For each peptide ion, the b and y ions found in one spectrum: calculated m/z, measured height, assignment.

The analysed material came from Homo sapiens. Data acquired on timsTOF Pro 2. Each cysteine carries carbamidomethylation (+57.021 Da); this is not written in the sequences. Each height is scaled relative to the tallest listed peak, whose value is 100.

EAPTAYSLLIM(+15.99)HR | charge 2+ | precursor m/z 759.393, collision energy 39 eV
312.178 ... 93 <y2>
459.213 ... 33 <y3>
470.225 ... 77 <b5>
572.297 ... 87 <y4>
633.288 ... 71 <b6>
685.381 ... 100 <y5>
798.465 ... 57 <y6>
885.497 ... 77 <y7>
1048.561 ... 37 <y8>
1119.598 ... 52 <y9>
1220.646 ... 82 <y10>

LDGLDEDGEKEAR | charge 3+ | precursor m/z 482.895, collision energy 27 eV
229.118 ... 34 <b2>
246.156 ... 28 <y2>
286.140 ... 39 <b3>
345.182 ... 3 <y6^2>
375.199 ... 38 <y3>
467.217 ... 57 <y8^2>
503.294 ... 62 <y4>
524.731 ... 18 <y9^2>
581.273 ... 36 <y10^2>
609.784 ... 100 <y11^2>
632.336 ... 33 <y5>
667.297 ... 64 <y12^2>
689.358 ... 47 <y6>
804.385 ... 91 <y7>
933.427 ... 30 <y8>
1048.454 ... 23 <y9>

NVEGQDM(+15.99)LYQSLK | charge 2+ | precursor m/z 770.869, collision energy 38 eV
260.197 ... 39 <y2>
343.161 ... 100 <b3>
347.229 ... 78 <y3>
475.287 ... 55 <y4>
638.351 ... 27 <y5>
898.470 ... 46 <y7>
1013.497 ... 35 <y8>
1198.577 ... 98 <y10>
1327.620 ... 29 <y11>

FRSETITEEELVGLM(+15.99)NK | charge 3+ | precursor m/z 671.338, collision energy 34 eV
261.156 ... 38 <y2>
339.186 ... 65 <y6^2>
408.191 ... 53 <y3>
418.219 ... 38 <b7^2>
482.740 ... 80 <b8^2>
521.275 ... 15 <y4>
547.262 ... 61 <b9^2>
578.297 ... 100 <y5>
611.783 ... 34 <b10^2>
621.299 ... 21 <b5>
668.325 ... 34 <b11^2>
677.365 ... 68 <y6>
734.383 ... 76 <b6>
790.449 ... 45 <y7>
835.431 ... 33 <b7>
919.492 ... 23 <y8>
964.473 ... 30 <b8>
1093.516 ... 7 <b9>
1222.559 ... 35 <b10>
1335.643 ... 27 <b11>

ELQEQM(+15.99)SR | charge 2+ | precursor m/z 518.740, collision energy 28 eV
262.151 ... 53 <y2>
409.186 ... 59 <y3>
537.245 ... 100 <y4>
666.288 ... 39 <y5>
794.346 ... 74 <y6>

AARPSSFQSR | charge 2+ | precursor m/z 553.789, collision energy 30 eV
299.183 ... 91 <b3>
717.368 ... 73 <b7>
808.395 ... 98 <y7>
845.426 ... 100 <b8>
932.458 ... 84 <b9>

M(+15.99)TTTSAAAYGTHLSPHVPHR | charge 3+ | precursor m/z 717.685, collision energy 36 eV
249.090 ... 100 <b2>
350.138 ... 59 <b3>
409.231 ... 51 <y3>
645.358 ... 37 <y5>
700.863 ... 82 <y12^2>
736.381 ... 69 <y13^2>
742.411 ... 34 <y6>
751.329 ... 51 <b8>
771.900 ... 57 <y14^2>
807.418 ... 98 <y15^2>
829.443 ... 13 <y7>
850.934 ... 75 <y16^2>
901.458 ... 37 <y17^2>
942.527 ... 34 <y8>
951.982 ... 30 <y18^2>
1002.506 ... 49 <y19^2>
1237.655 ... 29 <y11>
1409.637 ... 18 <b14>

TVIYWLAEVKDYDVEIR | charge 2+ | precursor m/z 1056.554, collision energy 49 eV
314.207 ... 100 <b3>
417.246 ... 41 <y3>
477.271 ... 73 <b4>
516.314 ... 95 <y4>
631.341 ... 15 <y5>
794.404 ... 33 <y6>
909.431 ... 34 <y7>
976.514 ... 49 <b8>
1037.526 ... 59 <y8>
1075.582 ... 19 <b9>
1136.595 ... 38 <y9>
1265.637 ... 37 <y10>
1336.674 ... 45 <y11>
1449.758 ... 58 <y12>

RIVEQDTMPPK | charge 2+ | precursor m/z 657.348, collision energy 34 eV
341.218 ... 84 <y3>
498.303 ... 46 <b4>
573.307 ... 26 <y5>
842.437 ... 64 <b7>
973.477 ... 100 <b8>

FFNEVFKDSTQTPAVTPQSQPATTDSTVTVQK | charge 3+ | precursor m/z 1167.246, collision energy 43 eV
374.240 ... 5 <y3>
475.287 ... 39 <y4>
574.356 ... 37 <y5>
806.886 ... 65 <b14^2>
844.429 ... 39 <y16^2>
856.420 ... 52 <b15^2>
894.952 ... 68 <y17^2>
906.944 ... 26 <b16^2>
912.461 ... 15 <b7>
1028.531 ... 45 <y20^2>
1079.055 ... 28 <y21^2>
1079.558 ... 100 <y10>
1127.045 ... 50 <b20^2>
1143.085 ... 38 <y22^2>
1247.648 ... 40 <y12>
1444.674 ... 24 <b12>
1462.738 ... 40 <y14>
1463.691 ... 23 <b27^2>

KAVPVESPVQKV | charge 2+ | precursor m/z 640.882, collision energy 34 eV
299.208 ... 98 <b3>
570.361 ... 48 <y5>
624.372 ... 77 <b6>
885.504 ... 35 <y8>
982.557 ... 100 <y9>
1035.583 ... 62 <b10>
1081.625 ... 69 <y10>
1152.662 ... 41 <y11>

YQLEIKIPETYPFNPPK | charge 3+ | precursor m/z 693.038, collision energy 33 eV
292.129 ... 48 <b2>
341.218 ... 45 <y3>
350.195 ... 16 <y6^2>
388.221 ... 54 <b6^2>
405.213 ... 32 <b3>
444.763 ... 51 <b7^2>
455.261 ... 31 <y4>
595.298 ... 64 <y10^2>
602.330 ... 39 <y5>
608.335 ... 54 <b10^2>
647.340 ... 11 <b5>
699.382 ... 56 <y6>
775.435 ... 27 <b6>
836.951 ... 48 <y14^2>
862.446 ... 47 <y7>
888.519 ... 68 <b7>
893.493 ... 100 <y15^2>
957.522 ... 26 <y16^2>
963.493 ... 33 <y8>
1189.589 ... 68 <y10>